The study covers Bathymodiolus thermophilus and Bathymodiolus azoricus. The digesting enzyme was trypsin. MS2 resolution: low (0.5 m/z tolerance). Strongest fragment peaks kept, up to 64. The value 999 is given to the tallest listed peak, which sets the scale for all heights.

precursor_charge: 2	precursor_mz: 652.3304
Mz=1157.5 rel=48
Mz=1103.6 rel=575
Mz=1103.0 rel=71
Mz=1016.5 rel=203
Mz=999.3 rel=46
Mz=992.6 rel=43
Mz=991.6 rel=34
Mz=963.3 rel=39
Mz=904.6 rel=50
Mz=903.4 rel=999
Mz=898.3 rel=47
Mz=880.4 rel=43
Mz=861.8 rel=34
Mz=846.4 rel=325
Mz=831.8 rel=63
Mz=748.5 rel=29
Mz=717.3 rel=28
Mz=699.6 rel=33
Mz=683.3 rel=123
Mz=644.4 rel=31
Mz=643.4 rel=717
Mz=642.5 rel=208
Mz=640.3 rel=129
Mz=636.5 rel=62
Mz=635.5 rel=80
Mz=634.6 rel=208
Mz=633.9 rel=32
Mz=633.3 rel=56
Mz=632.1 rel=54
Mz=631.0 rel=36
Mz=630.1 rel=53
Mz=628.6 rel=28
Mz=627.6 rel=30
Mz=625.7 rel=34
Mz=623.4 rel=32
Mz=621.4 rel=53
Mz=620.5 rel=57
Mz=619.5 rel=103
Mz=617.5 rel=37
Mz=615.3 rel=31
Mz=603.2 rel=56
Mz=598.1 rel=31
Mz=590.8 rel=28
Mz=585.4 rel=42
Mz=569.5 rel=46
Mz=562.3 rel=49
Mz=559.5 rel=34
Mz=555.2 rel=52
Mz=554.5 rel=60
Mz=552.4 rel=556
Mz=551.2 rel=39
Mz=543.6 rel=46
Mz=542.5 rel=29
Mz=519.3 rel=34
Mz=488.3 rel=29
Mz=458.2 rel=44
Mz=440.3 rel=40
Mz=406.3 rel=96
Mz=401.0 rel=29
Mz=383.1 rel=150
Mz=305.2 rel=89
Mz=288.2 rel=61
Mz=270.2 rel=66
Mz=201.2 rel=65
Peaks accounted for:
ion	m/z
y3 +SAK	305.2
y4 +T	406.3
y6 +NY	683.3
y7 +Y	846.4
y8 +G	903.4
y9 +I	1016.5
y10 +S	1103.6
y10 2+	552.4
b5	458.2
b6 +Y	621.4
b3-H2O	270.2
b4-H2O	383.1
b5-H2O	440.3
b7-H2O	717.3
b8-H2O	880.4
p-H2O 2+	643.4
y8 isotope	904.6
Rank 1: SISIGYNYTSAK
Confidence in the match: very strong
Also possible: none
Calculated mass: 1302.6456 Da
Mass error: +0.5 ppm
Bonds covered: 7 of 11
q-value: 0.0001
Observed mass: 1302.646 Da
Residues the ladder does not order: S1-I2, N7-Y8, S10-K12